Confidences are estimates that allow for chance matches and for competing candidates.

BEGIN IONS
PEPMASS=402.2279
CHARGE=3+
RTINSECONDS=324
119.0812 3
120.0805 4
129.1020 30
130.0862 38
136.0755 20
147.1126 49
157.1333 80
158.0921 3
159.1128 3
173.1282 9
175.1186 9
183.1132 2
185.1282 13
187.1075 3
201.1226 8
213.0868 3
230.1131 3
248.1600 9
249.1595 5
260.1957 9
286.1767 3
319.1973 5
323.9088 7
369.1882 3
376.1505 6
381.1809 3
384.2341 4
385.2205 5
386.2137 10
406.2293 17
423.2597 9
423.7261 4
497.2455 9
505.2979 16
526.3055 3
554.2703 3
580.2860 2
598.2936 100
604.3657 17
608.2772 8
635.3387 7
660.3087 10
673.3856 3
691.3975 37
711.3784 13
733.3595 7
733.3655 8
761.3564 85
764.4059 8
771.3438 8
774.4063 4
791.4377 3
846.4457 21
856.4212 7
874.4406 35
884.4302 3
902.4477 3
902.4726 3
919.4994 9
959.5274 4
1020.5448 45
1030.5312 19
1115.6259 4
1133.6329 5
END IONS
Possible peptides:
1. ALTQRPDYIK: 99%
Modified residues: none
Cleavages seen: 8 of 9
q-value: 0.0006
Fragment annotation: y(1)-18 at 129.1020; y(1)-17 at 130.0862; imm Y at 136.0755; y(1) at 147.1126; a(2) at 157.1333; b(2) at 185.1282; y(2) at 260.1957; b(3) at 286.1767; int RPD at 369.1882; int PDY at 376.1505; int TQR at 386.2137; y(3)-17 at 406.2293; y(3) at 423.2597; int QRPD at 497.2455; y(5) at 635.3387; b(7)-18 at 764.4059; y(6)-17 at 774.4063; y(6) at 791.4377; y(7)-17 at 902.4726; y(7) at 919.4994; y(8) at 1020.5448; y(9)-18 at 1115.6259; y(9) at 1133.6329

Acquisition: Proteolysis was carried out with trypsin. Instrument = Orbitrap Fusion Lumos.